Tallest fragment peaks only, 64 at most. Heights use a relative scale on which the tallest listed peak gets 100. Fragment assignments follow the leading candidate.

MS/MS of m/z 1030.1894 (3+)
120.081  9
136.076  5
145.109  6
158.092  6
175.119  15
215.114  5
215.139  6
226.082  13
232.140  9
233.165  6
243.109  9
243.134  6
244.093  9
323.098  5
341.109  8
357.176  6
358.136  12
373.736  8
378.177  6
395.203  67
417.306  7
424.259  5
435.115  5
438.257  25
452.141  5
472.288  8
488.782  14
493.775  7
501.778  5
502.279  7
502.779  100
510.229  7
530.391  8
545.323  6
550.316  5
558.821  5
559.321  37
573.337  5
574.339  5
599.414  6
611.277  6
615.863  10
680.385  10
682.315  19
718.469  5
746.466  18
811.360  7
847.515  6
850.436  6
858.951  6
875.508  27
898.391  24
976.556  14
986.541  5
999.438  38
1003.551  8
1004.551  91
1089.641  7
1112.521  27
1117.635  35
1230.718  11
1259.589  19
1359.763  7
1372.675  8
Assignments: 175.119 y1, 232.140 y2, 395.203 y3, 510.229 y4, 611.277 y5, 682.315 y6, 811.360 y7, 898.391 y8, 999.438 y9, 1112.521 y10, 1259.589 y11, 1372.675 y12, 417.306 b1, 530.391 b2, 746.466 b4, 373.736 b4²⁺, 875.508 b5, 438.257 b5²⁺, 1004.551 b6, 502.779 b6²⁺, 1117.635 b7, 559.321 b7²⁺, 1230.718 b8, 615.863 b8²⁺, 1359.763 b9, 680.385 b9²⁺, 858.951 b12²⁺, 158.092 y1-NH3, 215.114 y2-NH3, 378.177 y3-NH3, 599.414 b3-H2O, 986.541 b6-H2O, 493.775 b6-H2O²⁺, 550.316 b7-H2O²⁺, 850.436 b12-NH3²⁺, 718.469 a4, 847.515 a5, 976.556 a6, 1089.641 a7, 215.139 int LT, 226.082 int EN-H2O, 243.109 int NQ, 243.134 int EI, 244.093 int EN, 357.176 int LEN, 358.136 int NQD, 120.081 imm F, 136.076 imm Y, 145.109 cleaved tag
Best hit: [iTRAQ4plex]-K[iTRAQ4plex]LSEEEILENQDLFLTSEATDYGR
Reliability: secure
Molecular formula: C129[13C]6H214N32[15N]2O48 | Calculated monoisotopic mass: 3087.5492 Da | Share of listed intensity explained: 89% | Bonds covered: 20 of 23 | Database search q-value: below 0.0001 | Protein: Reticulocalbin-2 (Rcn2, Q8BP92) | Residues: 285-308 | Taxon: Mus musculus | Precursor neutral mass: 3087.546 Da

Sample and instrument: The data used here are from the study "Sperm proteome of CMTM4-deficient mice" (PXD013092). organism=Mus musculus. The sample: material: sperm; itraq mix: Cmtm4 knockout and wild type. Peptides were produced with trypsin as the protease. Instrument = Q Exactive.